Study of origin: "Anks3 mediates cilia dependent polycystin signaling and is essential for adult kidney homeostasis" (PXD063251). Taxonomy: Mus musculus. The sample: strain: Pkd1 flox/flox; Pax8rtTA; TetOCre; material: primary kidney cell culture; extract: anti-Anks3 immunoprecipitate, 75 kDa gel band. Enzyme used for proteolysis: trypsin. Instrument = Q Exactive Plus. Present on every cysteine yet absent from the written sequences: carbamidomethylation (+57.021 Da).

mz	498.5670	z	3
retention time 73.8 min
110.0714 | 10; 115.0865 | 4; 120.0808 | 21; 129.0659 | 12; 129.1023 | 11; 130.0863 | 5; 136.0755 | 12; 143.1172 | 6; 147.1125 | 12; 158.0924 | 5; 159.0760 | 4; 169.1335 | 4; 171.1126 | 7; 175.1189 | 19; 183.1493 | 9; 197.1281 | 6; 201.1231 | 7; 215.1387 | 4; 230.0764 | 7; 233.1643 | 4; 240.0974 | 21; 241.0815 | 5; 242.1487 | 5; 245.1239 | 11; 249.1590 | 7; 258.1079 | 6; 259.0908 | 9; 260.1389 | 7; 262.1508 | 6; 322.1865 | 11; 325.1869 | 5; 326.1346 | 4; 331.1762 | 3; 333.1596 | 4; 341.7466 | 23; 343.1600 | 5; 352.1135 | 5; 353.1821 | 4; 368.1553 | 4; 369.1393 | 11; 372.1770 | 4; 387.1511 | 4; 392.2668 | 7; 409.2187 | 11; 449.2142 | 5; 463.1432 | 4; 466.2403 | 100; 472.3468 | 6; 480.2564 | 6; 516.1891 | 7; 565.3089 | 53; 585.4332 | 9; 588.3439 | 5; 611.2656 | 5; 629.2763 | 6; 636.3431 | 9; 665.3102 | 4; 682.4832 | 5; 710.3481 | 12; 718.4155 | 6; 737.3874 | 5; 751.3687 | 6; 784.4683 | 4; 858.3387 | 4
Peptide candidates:
1. EQEELNDAVGFSR (0.99)
Formula: C62H96N18O25 | Calculated mass: 1492.6794 Da | Precursor mass error: -0.2 ppm | Bonds covered: 11 of 12 | Protein match: Poly(A)-specific ribonuclease PARN (Parn, Q8VDG3) | Residues: 253-265 | Precursor neutral mass: 1492.679 Da | Order not fixed by the main ion series: E1-Q2
Peaks accounted for: y_1 at 175.1189, y_2 at 262.1508, y_3 at 409.2187, y_4 at 466.2403, y_5 at 565.3089, y_6 at 636.3431, y_7 at 751.3687, b_2 at 258.1079, b_3 at 387.1511, b_4 at 516.1891, b_5 at 629.2763, b_7 at 858.3387, y_1-17 at 158.0924, y_2-17 at 245.1239, y_4-17 at 449.2142, b_2-18 at 240.0974, b_2-17 at 241.0815, b_3-18 at 369.1393, b_5-18 at 611.2656, internal AV-28 at 143.1172, internal AV at 171.1126, internal ND at 230.0764, internal EE at 259.0908, internal LND at 343.1600, internal EEL at 372.1770, immonium F at 120.0808